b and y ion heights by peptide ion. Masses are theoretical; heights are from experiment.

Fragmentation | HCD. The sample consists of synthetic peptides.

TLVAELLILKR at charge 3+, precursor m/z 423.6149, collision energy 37
175.119	709	y1+
215.139	589	b2+
265.195	50	y4++
303.214	200	y2+
314.207	30	b3+
321.737	100	y5++
378.279	100	y6++
385.245	20	b4+
416.298	629	y3+
442.800	20	y7++
478.319	70	y8++
529.382	919	y4+
642.466	999	y5+
755.550	579	y6+
884.593	420	y7+
955.630	400	y8+

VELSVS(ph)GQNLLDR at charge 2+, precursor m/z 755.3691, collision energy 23
175.119	120	y1+
229.118	559	b2+
290.146	200	y2+
342.202	310	b3+
403.230	200	y3+
429.234	170	b4+
516.314	70	y4+
528.303	90	b5+
584.772	160	y10++
630.357	220	y5+
641.314	999	y11++
705.835	260	y12++
815.437	210	y7+
982.435	659	y8+
1081.504	200	y9+
1107.508	110	b10+
1168.536	410	y10+
1220.592	50	b11+
1281.620	140	y11+

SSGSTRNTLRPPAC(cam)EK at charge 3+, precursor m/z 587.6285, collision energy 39
147.113	390	y1+
175.071	150	b2+
276.155	50	y2+
351.168	20	y6++
436.186	70	y3+
507.223	20	y4+
530.778	210	b10++
579.305	40	b11++
593.306	30	y10++
604.276	120	y5+
627.831	30	b12++
663.350	300	b13++
690.317	50	b7+
701.329	350	y6+
721.880	30	y12++
743.365	250	b14++
791.364	60	b8+
793.907	999	y14++
807.886	170	b15++
837.423	110	y15++
857.430	20	y7+
904.448	60	b9+
970.514	20	y8+
1060.549	40	b10+
1185.604	50	y10+

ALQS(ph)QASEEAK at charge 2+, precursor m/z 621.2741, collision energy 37
147.113	490	y1+
185.128	360	b2+
218.150	999	y2+
313.187	140	b3+
347.193	290	y3+
476.235	310	y4+
563.267	999	y5+
634.304	969	y6+
762.363	290	y7+
929.361	140	y8+

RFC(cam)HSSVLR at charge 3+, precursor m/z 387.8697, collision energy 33
175.119	835	y1+
232.607	16	b3++
288.203	213	y2+
301.137	279	b4++
304.177	262	b2+
344.653	180	b5++
349.701	49	y6++
387.271	311	y3+
388.169	49	b6++
464.207	819	b3+
474.303	770	y4+
494.245	33	b8++
561.336	999	y5+
601.266	164	b4+
698.394	65	y6+

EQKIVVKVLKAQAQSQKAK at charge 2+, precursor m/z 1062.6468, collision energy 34
147.113	120	y1+
258.108	519	b2+
346.245	180	y3+
386.203	390	b3+
499.287	879	b4+
561.336	350	y5+
598.356	769	b5+
697.424	390	b6+
760.431	270	y7+
888.490	260	y8+
924.588	629	b8+
934.096	190	y17++
954.075	230	b17++
959.527	899	y9+
989.594	529	b18++
1037.672	280	b9+
1087.622	589	y10+
1200.706	999	y11+
1236.804	190	b11+
1299.774	669	y12+
1427.869	999	y13+
1526.938	709	y14+
1626.006	450	y15+

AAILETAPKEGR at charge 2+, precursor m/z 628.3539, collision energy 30
143.081	70	b2+
175.119	50	y1+
232.140	200	y2+
256.166	779	b3+
361.183	40	y3+
369.250	170	b4+
379.711	80	y7++
444.233	150	y8++
489.278	30	y4+
498.292	80	b5+
500.775	639	y9++
557.317	460	y10++
586.331	749	y5+
592.835	110	y11++
599.340	70	b6+
657.368	400	y6+
670.377	30	b7+
758.416	899	y7+
887.458	999	y8+
1000.542	699	y9+
1024.567	60	b10+
1113.626	50	y10+